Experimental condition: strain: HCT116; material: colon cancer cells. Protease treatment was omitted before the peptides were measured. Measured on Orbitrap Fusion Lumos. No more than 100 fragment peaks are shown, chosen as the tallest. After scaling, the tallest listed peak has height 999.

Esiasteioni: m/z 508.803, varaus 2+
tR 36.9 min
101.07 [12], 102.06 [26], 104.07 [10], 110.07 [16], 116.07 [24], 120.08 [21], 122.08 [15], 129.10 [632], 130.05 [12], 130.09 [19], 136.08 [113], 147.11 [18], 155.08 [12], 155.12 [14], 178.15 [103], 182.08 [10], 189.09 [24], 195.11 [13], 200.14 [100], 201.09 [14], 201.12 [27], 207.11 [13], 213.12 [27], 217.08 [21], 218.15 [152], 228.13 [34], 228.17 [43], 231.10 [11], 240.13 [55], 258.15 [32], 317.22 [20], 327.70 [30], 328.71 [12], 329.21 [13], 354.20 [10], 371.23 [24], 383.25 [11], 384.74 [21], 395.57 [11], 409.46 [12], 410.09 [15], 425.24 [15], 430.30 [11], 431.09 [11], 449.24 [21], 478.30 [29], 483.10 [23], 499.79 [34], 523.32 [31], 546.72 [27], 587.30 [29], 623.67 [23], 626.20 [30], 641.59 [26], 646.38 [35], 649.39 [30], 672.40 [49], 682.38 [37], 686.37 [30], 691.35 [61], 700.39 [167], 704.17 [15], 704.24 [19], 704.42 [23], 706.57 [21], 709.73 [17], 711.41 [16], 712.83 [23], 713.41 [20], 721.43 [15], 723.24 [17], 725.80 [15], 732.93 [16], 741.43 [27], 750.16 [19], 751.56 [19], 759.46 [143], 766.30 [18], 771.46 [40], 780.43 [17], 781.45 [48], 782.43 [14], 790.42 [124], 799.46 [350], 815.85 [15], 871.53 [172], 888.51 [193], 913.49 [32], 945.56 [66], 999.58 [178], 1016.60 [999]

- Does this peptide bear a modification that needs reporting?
  Modifications to report: none.

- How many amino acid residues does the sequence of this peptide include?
  Its length is 9 residues.

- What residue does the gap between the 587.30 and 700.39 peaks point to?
  The observed gap, 113.09, agrees with the residue mass of leucine or isoleucine (L/I), 113.08.

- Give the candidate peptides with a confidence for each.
  1. KEIESIVKA	confident

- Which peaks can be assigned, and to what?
  precursor	1016.60
b7	799.46
y8	888.51
b6	700.39
y2	218.15
y7	759.46
y2-H2O	200.14
b2-H2O	240.13
a6	672.40
b7-H2O	781.45
a7	771.46
b6-H2O	682.38
y6	646.38
b2	258.15
b5	587.30
y2-NH3	201.12
imm(E)	102.06
b3	371.23
y3	317.22
b7-NH3	782.43
y4	430.30
b3-NH3	354.20

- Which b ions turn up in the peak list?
  b2, b3, b5, b6 and b7.